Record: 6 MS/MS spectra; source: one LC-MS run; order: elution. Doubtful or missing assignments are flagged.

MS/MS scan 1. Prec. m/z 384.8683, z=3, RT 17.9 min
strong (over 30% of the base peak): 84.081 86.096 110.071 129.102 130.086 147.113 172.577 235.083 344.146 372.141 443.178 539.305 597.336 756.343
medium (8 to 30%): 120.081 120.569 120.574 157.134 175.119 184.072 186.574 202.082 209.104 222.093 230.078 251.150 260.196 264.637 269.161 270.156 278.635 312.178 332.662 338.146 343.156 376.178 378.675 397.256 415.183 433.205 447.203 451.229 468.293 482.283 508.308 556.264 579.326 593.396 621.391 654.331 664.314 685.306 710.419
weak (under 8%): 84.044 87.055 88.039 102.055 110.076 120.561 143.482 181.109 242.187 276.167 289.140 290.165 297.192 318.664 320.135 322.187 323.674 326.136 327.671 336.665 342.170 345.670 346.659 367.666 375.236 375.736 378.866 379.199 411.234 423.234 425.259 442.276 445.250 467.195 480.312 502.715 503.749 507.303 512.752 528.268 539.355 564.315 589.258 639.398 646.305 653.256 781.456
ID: HN[Ammonia-loss]HALEAHLK
Chance of being right: 0.75
Peaks accounted for: 84.044 -> immonium E-H2O, 84.081 -> immonium K-NH3, 86.096 -> immonium L/I, 102.055 -> immonium E, 110.071 -> immonium H, 129.102 -> y1-H2O+, 130.086 -> y1-NH3+, 147.113 -> y1+, 181.109 -> internal-HA-CO, 186.574 -> b3++, 209.104 -> internal-HA, 222.093 -> b4++, 235.083 -> b2+, 242.187 -> y2-H2O+, 251.150 -> internal-HL, 260.196 -> y2+, 278.635 -> b5++, 290.165 -> y5-H2O++, 320.135 -> internal-EAH-H2O, 322.187 -> internal-HAL, 338.146 -> internal-EAH, 343.156 -> b6++, 344.146 -> a3+, 372.141 -> b3+, 378.675 -> b7++, 378.866 -> p-H2O+++, 379.199 -> p-H2O+++ M+1, 397.256 -> y3+, 415.183 -> a4+, 443.178 -> b4+, 447.203 -> b8++, 451.229 -> internal-HALE, 468.293 -> y4+, 503.749 -> b9++, 528.268 -> a5+, 556.264 -> b5+, 579.326 -> y5-H2O+, 597.336 -> y5+, 685.306 -> b6+, 710.419 -> y6+, 756.343 -> b7+, 781.456 -> y7+

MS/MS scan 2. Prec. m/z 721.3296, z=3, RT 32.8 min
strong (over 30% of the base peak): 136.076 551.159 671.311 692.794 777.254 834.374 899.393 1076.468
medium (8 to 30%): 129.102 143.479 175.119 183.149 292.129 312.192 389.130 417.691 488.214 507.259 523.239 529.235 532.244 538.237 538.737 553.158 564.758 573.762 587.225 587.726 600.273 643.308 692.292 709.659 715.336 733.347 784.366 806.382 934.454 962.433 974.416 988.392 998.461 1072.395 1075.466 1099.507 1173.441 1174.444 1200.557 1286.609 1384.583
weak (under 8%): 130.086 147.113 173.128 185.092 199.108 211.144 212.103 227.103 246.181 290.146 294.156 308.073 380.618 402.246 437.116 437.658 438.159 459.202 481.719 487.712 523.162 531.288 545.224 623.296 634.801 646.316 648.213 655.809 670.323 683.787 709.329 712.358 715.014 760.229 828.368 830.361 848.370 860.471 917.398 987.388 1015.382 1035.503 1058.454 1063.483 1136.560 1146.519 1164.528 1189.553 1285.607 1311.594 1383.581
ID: READ[Carbamidomethyl]AAYQTTVDNYNM[Oxidation]VK
Chance of being right: 0.30
Lower-ranked matches: RE[Carbamidomethyl]ADAAYQTTVDNYNM[Oxidation]VK, 0.30; [Carbamidomethyl]-READAAYQTTVDNYNM[Oxidation]VK, 0.10
Peaks accounted for under the best match: 129.102 -> y1-H2O+, 130.086 -> y1-NH3+, 136.076 -> immonium Y, 147.113 -> y1+, 246.181 -> y2+, 292.129 -> b5-NH3++, 417.691 -> b7++, 481.719 -> b8++, 507.259 -> y4+, 523.239 -> b9-H2O++, 529.235 -> b4+, 532.244 -> b9++, 573.762 -> b10-H2O++, 600.273 -> b5+, 623.296 -> b11-H2O++, 655.809 -> y11-H2O++, 670.323 -> y5+, 671.311 -> b6+, 784.366 -> y6+, 806.382 -> a7+, 828.368 -> b14++, 834.374 -> b7+, 899.393 -> y7+, 962.433 -> b8+, 998.461 -> y8+, 1035.503 -> y9-CH4SO+, 1063.483 -> b9+, 1099.507 -> y9+, 1136.560 -> y10-CH4SO+, 1146.519 -> b10-H2O+, 1164.528 -> b10+, 1200.557 -> y10+, 1311.594 -> y11-NH3+

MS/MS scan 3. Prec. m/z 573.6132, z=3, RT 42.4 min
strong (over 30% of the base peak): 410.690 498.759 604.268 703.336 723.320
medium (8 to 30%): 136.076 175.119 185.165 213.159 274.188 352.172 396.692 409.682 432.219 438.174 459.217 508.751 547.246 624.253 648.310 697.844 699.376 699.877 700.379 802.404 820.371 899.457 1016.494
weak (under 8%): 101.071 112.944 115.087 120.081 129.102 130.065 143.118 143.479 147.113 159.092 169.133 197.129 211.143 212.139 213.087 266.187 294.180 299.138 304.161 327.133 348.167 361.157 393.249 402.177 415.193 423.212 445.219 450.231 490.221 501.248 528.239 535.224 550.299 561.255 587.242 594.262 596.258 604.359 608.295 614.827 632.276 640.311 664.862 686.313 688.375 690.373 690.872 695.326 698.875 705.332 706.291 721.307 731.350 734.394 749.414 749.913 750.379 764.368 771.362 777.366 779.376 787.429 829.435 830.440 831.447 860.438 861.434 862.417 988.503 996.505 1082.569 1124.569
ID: DNAHWVPPVVGDQER
Chance of being right: 0.99
Elemental formula: C75H111N23O24
Calculated monoisotopic mass: 1717.8172 Da
Share of listed intensity explained: 68%
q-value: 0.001
Taxon: Caenorhabditis elegans
Peaks accounted for: 101.071 -> immonium Q, 159.092 -> immonium W, 169.133 -> internal-VP-CO, 175.119 -> y1+, 197.129 -> internal-VP, 294.180 -> internal-VPP, 304.161 -> y2+, 352.172 -> y6++, 393.249 -> internal-VPPV, 402.177 -> b7-NH3++, 410.690 -> b7++, 415.193 -> y3-NH3+, 423.212 -> internal-HWV, 432.219 -> y3+, 438.174 -> b4+, 450.231 -> y8++, 459.217 -> b8++, 498.759 -> y9++, 508.751 -> b9++, 547.246 -> y4+, 587.242 -> y5-NH3+, 596.258 -> a5+, 604.268 -> y5+, 624.253 -> b5+, 686.313 -> y6-NH3+, 695.326 -> a6+, 703.336 -> y6+, 706.291 -> b6-NH3+, 723.320 -> b6+, 802.404 -> y7+, 820.371 -> b7+, 899.457 -> y8+, 988.503 -> a9+, 996.505 -> y9+, 1016.494 -> b9+

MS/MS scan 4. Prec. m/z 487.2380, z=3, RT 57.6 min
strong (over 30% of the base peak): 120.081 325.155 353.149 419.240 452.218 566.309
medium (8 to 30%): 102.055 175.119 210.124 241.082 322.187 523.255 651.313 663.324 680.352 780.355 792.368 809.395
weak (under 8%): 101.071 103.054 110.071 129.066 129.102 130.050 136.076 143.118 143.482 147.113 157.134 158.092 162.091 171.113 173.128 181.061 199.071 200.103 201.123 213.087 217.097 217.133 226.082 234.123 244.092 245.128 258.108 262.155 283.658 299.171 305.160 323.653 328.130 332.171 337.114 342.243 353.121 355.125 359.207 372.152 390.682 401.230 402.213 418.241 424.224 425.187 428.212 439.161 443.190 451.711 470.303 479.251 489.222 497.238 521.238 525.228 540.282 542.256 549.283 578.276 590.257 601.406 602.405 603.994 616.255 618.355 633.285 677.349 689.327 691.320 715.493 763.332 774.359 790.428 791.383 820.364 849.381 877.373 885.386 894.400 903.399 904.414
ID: [Delta:H(2)C(2)]-YYVAQENFPFR
Chance of being right: 0.90
Calculated monoisotopic mass: 1458.6932 Da
Share of listed intensity explained: 82%
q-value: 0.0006
Taxon: Caenorhabditis elegans
Peaks accounted for: 101.071 -> immonium Q, 102.055 -> immonium E, 120.081 -> immonium F, 136.076 -> immonium Y, 143.118 -> internal-VA-CO, 158.092 -> y1-NH3+, 162.091 -> a1+, 171.113 -> internal-VA, 175.119 -> y1+, 200.103 -> internal-AQ, 210.124 -> y3++, 217.133 -> internal-FP-CO, 226.082 -> internal-EN-H2O, 244.092 -> internal-EN, 245.128 -> internal-FP, 258.108 -> internal-QE, 283.658 -> y4++, 299.171 -> internal-VAQ, 305.160 -> y2-NH3+, 322.187 -> y2+, 325.155 -> a2+, 353.149 -> b2+, 372.152 -> internal-QEN, 401.230 -> y3-H2O+, 402.213 -> y3-NH3+, 419.240 -> y3+, 424.224 -> a3+, 428.212 -> internal-VAQE, 443.190 -> internal-AQEN, 452.218 -> b3+, 523.255 -> b4+, 549.283 -> y4-NH3+, 566.309 -> y4+, 651.313 -> b5+, 663.324 -> y5-NH3+, 680.352 -> y5+, 763.332 -> b6-NH3+, 780.355 -> b6+, 791.383 -> y6-H2O+, 792.368 -> y6-NH3+, 809.395 -> y6+, 877.373 -> b7-NH3+, 894.400 -> b7+

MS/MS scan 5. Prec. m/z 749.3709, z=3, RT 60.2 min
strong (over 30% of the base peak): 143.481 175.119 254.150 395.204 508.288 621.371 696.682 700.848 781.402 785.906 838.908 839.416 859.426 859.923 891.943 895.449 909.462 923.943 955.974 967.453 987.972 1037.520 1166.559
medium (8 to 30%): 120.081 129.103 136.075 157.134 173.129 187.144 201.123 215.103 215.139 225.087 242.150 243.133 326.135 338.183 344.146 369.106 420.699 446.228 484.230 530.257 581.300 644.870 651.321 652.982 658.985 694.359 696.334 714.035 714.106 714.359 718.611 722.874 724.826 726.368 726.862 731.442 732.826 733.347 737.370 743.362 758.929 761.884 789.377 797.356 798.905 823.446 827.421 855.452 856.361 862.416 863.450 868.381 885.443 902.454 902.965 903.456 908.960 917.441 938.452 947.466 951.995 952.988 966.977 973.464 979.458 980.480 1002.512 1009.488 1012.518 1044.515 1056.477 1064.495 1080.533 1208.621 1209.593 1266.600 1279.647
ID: unassigned

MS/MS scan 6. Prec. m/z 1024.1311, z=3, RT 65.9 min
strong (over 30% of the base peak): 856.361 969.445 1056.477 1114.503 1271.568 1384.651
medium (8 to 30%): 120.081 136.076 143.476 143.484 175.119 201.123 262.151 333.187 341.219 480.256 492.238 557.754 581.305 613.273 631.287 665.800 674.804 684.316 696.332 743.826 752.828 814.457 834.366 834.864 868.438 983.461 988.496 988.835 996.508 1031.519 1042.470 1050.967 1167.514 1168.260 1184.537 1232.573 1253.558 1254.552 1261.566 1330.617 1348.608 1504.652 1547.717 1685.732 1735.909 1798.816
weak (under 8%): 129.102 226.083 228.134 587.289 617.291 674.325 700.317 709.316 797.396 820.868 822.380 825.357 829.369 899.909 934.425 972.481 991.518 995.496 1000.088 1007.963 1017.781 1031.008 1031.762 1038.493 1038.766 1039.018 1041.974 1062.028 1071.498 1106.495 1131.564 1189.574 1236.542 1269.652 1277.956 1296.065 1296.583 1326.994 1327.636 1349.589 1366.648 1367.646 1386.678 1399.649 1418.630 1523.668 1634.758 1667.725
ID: MST[Formyl]LHALADM[Oxidation]FSSSYLSQSLC[Carbamidomethyl]DTFASR
Chance of being right: 0.30
Lower-ranked matches: M[Oxidation]STLHALADMFS[Formyl]SSYLSQSLC[Carbamidomethyl]DTFASR, 0.15; M[Oxidation]S[Formyl]TLHALADMFSSSYLSQSLC[Carbamidomethyl]DTFASR, 0.15; M[Oxidation]ST[Formyl]LHALADMFSSSYLSQSLC[Carbamidomethyl]DTFASR, 0.15
Peaks accounted for under the best match: 120.081 -> immonium F, 136.076 -> immonium Y, 175.119 -> y1+, 201.123 -> internal-LS, 262.151 -> y2+, 333.187 -> y3+, 480.256 -> y4+, 581.305 -> y5+, 684.316 -> y12-NH3++, 696.332 -> y6+, 856.361 -> y7+, 969.445 -> y8+, 1056.477 -> y9+, 1167.514 -> y10-NH3+, 1184.537 -> y10+, 1253.558 -> y11-H2O+, 1254.552 -> y11-NH3+, 1271.568 -> y11+, 1296.065 -> b23++, 1296.583 -> y23-H2O++, 1349.589 -> b12+, 1366.648 -> y12-H2O+, 1367.646 -> y12-H2O+ M+1, 1384.651 -> y12+, 1547.717 -> y13+, 1634.758 -> y14+

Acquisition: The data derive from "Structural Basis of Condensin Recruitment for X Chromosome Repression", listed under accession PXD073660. Organism(s): Caenorhabditis elegans. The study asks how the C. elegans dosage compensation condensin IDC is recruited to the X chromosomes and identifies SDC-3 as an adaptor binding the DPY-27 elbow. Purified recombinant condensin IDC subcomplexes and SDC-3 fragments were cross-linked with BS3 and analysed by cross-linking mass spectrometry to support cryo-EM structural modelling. The sample: treatment: BS3 cross-linking; dose: 0.5 mM BS3; extract: in-gel trypsin digest of cross-linked bands. Proteins were digested with trypsin. The instrument in this experiment was Orbitrap Ascend.